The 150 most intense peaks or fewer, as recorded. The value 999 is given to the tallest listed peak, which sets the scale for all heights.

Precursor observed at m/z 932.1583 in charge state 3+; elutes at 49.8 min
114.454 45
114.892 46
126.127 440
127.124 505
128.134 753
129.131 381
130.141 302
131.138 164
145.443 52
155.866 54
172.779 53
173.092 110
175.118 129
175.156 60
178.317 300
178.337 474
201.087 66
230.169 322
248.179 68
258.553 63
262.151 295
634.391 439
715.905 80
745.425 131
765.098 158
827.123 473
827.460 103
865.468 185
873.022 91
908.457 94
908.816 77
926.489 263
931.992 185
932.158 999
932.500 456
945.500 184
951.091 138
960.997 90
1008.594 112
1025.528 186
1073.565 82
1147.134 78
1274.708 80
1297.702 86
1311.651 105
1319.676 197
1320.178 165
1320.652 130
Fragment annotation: 175.118: y1 +R | 262.151: y2 +S | 745.425: y6 | 945.500: y8 +AE | 1073.565: y9 +Q | 715.905: y10++ +K(tmt) | 951.091: y12++ +IK(tmt) | 1008.594: y13++ +D | 1147.134: y15++ +NY | 827.123: y17+++ +GE | 1297.702: y18++ +D | 865.468: y18+++ | 201.087: b2 +AE | 960.997: b13++ | 1025.528: b14++ +E | 173.092: a2 | 926.489: precursor-NH3+++ | 932.158: precursor+++ | 230.169: whole tag | 126.127: reporter ion | 127.124: reporter ion | 128.134: reporter ion | 129.131: reporter ion | 130.141: reporter ion | 131.138: reporter ion | 827.460: y17+++ isotope | 932.500: precursor+++ isotope
What it could be:
#1 AEDGENYDIK(tmt)K(tmt)QAEILQESR (firm)
Chemical formula: C114[13C]8H198N30[15N]2O42
Bonds covered: 12 of 19
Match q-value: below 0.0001

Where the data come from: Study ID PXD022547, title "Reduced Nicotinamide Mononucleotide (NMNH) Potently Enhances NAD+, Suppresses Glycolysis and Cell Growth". Material from Homo sapiens was analysed. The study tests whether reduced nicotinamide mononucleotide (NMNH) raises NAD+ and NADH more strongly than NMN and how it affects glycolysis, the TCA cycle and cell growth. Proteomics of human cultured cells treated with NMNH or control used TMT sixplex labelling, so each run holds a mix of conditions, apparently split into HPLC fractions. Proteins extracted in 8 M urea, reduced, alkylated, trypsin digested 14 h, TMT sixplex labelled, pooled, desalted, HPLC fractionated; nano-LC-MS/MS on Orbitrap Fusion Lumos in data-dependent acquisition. Sample details: material: cultured cells. Peptides were produced with trypsin as the protease. Which instrument and fragmentation? Orbitrap Fusion Lumos and HCD.